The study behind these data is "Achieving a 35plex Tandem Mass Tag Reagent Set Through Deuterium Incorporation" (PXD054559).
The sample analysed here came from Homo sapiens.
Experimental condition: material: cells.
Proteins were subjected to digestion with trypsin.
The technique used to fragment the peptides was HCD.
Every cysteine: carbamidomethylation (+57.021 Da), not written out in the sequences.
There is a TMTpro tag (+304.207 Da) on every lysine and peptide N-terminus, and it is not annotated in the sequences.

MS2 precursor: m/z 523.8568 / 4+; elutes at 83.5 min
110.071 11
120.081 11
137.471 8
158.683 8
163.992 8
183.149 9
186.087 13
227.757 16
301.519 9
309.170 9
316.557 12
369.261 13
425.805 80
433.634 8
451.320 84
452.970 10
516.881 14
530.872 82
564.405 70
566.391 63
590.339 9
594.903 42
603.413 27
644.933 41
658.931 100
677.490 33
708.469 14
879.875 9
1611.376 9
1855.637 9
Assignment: KLPLAGQVLLK
Match probability: 99%
Modified residues: only the fixed ones
Elemental formula: C80[13C]21H177N17[15N]6O22
Monoisotopic mass: 2091.3965 Da
Precursor error: +0.8 ppm
Share of listed intensity explained: 72%
Bonds covered: 9 of 10
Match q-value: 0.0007
Protein match: Insulin-like growth factor 2 mRNA-binding protein 2 (IGF2BP2, Q9Y6M1)
Protein positions: 27-37
Assignments: internal GQ (186.09) | b1 2+ (369.26) | b2 2+ (425.81) | y1 (451.32) | b4 2+ (530.87) | y2 (564.41) | b5 2+ (566.39) | b6 2+ (594.90) | b7 2+ (658.93) | y3 (677.49) | b8 2+ (708.47)